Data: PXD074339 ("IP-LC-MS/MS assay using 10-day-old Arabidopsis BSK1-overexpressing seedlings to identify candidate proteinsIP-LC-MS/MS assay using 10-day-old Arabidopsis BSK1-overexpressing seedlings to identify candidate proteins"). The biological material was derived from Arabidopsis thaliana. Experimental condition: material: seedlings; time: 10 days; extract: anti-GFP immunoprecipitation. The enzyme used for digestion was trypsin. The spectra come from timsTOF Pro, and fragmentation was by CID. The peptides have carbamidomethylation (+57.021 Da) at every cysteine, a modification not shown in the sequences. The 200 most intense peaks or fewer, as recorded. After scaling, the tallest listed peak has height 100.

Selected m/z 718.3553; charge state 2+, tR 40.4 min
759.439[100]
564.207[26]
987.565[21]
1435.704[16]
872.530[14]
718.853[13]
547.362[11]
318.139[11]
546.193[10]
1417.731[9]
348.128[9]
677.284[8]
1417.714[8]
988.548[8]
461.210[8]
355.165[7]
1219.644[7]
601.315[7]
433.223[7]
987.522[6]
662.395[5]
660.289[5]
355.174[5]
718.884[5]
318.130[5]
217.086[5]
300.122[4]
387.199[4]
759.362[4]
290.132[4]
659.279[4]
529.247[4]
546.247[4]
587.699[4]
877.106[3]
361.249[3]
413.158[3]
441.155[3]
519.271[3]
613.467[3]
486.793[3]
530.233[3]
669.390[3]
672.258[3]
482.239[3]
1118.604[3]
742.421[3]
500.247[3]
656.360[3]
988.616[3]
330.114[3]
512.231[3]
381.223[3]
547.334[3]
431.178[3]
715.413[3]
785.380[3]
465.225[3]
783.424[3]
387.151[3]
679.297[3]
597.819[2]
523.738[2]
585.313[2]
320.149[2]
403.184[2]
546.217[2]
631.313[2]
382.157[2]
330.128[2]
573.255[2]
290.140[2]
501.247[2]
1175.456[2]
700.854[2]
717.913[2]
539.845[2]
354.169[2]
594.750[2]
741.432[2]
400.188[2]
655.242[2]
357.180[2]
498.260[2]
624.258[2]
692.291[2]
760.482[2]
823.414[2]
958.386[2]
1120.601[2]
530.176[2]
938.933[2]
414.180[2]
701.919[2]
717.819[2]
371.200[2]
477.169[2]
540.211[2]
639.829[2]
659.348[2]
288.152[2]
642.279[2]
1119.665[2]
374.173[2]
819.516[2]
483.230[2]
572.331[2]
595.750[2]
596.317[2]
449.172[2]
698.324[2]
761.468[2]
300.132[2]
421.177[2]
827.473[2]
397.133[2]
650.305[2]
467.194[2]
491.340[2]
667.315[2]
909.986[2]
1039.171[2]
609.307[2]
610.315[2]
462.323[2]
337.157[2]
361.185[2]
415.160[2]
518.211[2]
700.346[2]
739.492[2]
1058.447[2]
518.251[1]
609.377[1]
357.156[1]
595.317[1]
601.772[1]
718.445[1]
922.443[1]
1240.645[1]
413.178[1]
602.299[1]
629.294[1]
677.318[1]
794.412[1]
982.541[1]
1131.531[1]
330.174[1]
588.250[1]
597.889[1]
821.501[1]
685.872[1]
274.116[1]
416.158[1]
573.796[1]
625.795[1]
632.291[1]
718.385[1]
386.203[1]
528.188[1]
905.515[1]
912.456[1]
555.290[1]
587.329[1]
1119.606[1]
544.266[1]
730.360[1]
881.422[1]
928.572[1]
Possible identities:
  SETMDIPDSVTIK 99%
Mods: none
Elemental formula: C60H102N14O24S
Theoretical neutral mass: 1434.6912 Da
Precursor mass error: +3.4 ppm
Intensity explained: 39%
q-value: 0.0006
Matched peaks: 759.439 is y7 | 564.207 is b5 | 1435.704 is precursor | 872.530 is y8 | 546.193 is b5-H2O | 677.284 is b6 | 461.210 is internal TMDI | 1219.644 is y11 | 601.315 is y11-H2O^2 | 987.522 is y9 | 318.130 is b3 | 217.086 is b2 | 300.122 is b3-H2O | 290.132 is a3 | 659.279 is b6-H2O | 361.249 is y3 | 1118.604 is y10 | 547.334 is y5 | 403.184 is internal DSVT | 741.432 is y7-H2O | 958.386 is b9-H2O | 477.169 is internal ETMD | 449.172 is b4 | 421.177 is a4 | 610.315 is y11^2 | 1119.606 is y10 13C